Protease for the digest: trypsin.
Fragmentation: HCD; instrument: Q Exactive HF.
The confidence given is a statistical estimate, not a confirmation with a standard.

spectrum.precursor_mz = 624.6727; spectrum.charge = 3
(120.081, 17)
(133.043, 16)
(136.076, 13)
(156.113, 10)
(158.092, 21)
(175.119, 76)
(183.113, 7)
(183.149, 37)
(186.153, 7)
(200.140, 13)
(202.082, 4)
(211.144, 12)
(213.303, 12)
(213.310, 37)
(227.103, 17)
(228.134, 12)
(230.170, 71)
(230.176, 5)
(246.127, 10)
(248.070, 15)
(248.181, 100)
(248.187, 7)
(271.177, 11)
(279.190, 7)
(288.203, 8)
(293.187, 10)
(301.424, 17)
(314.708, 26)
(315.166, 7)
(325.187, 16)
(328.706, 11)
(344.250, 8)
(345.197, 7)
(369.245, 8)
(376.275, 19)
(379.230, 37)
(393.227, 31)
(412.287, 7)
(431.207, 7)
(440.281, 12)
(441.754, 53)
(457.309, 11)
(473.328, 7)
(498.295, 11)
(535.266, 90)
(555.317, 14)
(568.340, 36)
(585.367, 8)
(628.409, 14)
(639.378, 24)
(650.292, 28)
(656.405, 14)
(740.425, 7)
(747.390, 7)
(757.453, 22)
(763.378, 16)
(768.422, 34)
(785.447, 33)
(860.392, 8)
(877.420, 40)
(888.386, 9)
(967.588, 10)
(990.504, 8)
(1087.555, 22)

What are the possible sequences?
[TMT6plex]-RAQAEPINLDSC[Carbamidomethyl]LR
Certainty: 99%

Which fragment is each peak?
ion	m/z
y4	535.266
y1	175.119
intact tag	230.170
b6++	441.754
y7	877.420
internal PI-CO	183.149
b3-NH3	568.340
b5-NH3	768.422
b5	785.447
b5++	393.227
y5	650.292
b4-NH3	639.378
y9	1087.555
a5	757.453
y1-NH3	158.092
internal EP	227.103
C(cam) immonium	133.043
y6	763.378
internal PIN	325.187
internal SC[Carbamidomethyl]	248.070
a4	628.409
b4	656.405
b8++	555.317
internal IN-CO	200.140
internal PI	211.144
b2-NH3	440.281
internal IN	228.134
b7++	498.295
b2	457.309
y2-NH3	271.177
b4++	328.706
b3++	293.187
y8	990.504
y2	288.203
b3	585.367
y7-NH3	860.392
y3-NH3	431.207